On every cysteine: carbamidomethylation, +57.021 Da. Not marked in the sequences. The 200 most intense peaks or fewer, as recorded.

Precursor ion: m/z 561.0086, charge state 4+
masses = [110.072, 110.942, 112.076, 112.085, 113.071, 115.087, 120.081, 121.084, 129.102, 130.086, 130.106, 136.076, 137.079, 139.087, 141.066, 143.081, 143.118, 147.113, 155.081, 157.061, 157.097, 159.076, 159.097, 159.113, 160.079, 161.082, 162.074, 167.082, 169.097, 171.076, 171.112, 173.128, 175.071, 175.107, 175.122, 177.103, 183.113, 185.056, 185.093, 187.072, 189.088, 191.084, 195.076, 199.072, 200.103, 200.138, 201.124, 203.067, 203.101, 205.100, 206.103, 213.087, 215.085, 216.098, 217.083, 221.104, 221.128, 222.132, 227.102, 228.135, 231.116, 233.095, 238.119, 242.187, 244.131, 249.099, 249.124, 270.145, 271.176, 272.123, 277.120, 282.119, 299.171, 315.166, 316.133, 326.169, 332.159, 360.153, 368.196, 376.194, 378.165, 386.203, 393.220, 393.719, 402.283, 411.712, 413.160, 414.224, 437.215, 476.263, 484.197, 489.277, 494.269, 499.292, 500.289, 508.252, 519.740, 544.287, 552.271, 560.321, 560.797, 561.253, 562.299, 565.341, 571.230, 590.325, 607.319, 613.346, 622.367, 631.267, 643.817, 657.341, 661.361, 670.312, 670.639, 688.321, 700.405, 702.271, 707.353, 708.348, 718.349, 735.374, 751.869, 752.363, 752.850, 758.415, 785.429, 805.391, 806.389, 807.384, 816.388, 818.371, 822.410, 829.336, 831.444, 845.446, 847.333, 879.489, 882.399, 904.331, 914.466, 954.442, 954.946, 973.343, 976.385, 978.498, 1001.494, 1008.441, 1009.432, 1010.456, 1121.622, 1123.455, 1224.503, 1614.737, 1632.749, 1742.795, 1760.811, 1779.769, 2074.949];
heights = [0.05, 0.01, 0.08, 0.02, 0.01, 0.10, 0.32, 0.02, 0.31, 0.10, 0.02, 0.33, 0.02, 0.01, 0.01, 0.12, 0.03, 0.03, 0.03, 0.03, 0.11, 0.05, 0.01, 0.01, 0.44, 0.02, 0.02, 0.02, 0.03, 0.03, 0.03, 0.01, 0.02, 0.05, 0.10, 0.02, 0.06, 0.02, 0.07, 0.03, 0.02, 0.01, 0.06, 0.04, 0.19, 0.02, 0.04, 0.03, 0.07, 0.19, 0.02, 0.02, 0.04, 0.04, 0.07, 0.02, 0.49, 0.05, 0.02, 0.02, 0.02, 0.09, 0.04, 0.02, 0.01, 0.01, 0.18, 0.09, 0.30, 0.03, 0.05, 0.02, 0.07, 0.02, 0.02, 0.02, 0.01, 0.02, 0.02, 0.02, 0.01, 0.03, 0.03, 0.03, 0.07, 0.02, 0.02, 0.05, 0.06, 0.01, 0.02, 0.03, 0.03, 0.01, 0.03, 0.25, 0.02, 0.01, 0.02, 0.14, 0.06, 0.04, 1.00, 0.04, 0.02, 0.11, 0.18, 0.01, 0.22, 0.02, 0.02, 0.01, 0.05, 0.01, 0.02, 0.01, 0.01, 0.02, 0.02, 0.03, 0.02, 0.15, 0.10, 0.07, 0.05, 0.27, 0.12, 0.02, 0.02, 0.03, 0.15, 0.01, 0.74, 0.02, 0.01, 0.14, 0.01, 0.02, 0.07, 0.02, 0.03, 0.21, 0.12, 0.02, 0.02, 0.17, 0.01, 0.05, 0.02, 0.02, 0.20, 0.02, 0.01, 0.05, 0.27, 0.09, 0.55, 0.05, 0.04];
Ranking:
  MTTFEESERESEYGYVRK, 0.99
Modified residues: none
Formula: C96H145N25O35S
Calculated monoisotopic mass: 2240.0056 Da
Error: -0.1 ppm
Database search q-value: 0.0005
Protein's organism: Brachypodium distachyon
Measured neutral mass: 2240.005 Da
Stretches of unproven order: M1-T2, E8-S11, V16-R17
Peak annotations: immonium F = 120.081 | immonium F isotope = 121.084 | y1-H2O+ = 129.102 | y1-NH3+ = 130.086 | y1-H2O+ isotope = 130.106 | immonium Y = 136.076 | immonium Y isotope = 137.079 | y1+ = 147.113 | a2+ = 205.100 | a2+ isotope = 206.103 | b2-H2O+ = 215.085 | b2+ = 233.095 | b3-H2O+ = 316.133 | int TFE-H2O = 360.153 | int TFE = 378.165 | y6++ = 393.220 | y6++ isotope = 393.719 | y3+ = 402.283 | int GYVR = 476.263 | y4+ = 565.341 | y5+ = 622.367 | y16+++ = 670.312 | y11++ = 708.348 | y12++ = 751.869 | y6+ = 785.429 | y13-H2O++ = 807.384 | y13++ = 816.388 | y7+ = 914.466 | y15++ = 954.442 | y15++ isotope = 954.946 | y13-NH3+ = 1614.737 | y14-H2O+ = 1742.795 | y14+ = 1760.811

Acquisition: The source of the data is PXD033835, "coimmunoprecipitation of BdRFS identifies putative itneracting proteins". This sample is of Brachypodium distachyon origin. The digesting enzyme was trypsin. Mass spectrometer: Q Exactive HF. Fragments with a clear isotope pattern were recalculated as singly charged ions.